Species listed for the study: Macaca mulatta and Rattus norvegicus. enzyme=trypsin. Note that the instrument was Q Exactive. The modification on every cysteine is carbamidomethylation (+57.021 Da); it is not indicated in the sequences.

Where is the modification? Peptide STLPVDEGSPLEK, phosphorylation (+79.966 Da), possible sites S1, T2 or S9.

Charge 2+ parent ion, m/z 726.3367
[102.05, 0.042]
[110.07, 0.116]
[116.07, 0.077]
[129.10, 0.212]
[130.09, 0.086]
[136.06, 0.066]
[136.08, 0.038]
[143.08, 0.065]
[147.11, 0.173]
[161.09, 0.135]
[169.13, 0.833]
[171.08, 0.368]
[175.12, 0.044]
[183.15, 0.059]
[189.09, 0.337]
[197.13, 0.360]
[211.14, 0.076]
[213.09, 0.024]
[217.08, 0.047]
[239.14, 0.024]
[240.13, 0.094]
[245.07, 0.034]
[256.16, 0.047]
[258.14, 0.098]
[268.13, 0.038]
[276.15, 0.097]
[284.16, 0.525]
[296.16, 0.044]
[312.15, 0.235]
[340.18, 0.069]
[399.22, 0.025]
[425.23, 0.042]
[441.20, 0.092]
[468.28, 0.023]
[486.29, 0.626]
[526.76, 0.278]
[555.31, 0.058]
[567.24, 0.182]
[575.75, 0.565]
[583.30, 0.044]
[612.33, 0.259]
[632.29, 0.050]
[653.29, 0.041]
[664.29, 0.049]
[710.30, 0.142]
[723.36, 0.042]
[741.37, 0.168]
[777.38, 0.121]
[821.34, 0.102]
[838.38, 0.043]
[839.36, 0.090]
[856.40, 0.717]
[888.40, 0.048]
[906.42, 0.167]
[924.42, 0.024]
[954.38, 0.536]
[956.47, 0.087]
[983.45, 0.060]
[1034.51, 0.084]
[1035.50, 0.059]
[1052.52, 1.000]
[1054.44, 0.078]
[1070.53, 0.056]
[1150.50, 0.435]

Looking at y10(2+) at 575.75, y8 at 954.38 and y10 at 1150.50, the match is with S9, not with T2. S9 fits y10(2+) at 575.75, y8 at 954.38 and y10 at 1150.50; the alternative, S1, fails to. STLPVDEGS[+79.9663]PLEK, modified at S9.

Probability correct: 99%
What each peak is: 102.05 imm(E), 129.10 y1-H2O, 130.09 y1-NH3, 147.11 y1, 161.09 a2, 169.13 int. PV-CO, 171.08 b2-H2O, 183.15 int. LP-CO, 189.09 b2, 197.13 int. PV, 211.14 int. LP, 217.08 int. DE-CO, 245.07 int. DE, 258.14 y2-H2O, 276.15 y2, 284.16 b3-H2O, 312.15 int. PVD, 340.18 int. PLE, 399.22 b4, 425.23 int. LPVD, 441.20 int. PVDE, 468.28 y4-H2O, 486.29 y4, 526.76 y10-H3PO4(2+), 555.31 y5-H3PO4, 567.24 y10-NH3(2+), 575.75 y10(2+), 583.30 y11-H3PO4(2+), 612.33 y6-H3PO4, 632.29 y11(2+), 653.29 y5, 710.30 y6, 741.37 y7-H3PO4, 821.34 y7-H2O, 839.36 y7, 856.40 y8-H3PO4, 954.38 y8, 1052.52 y10-H3PO4, 1150.50 y10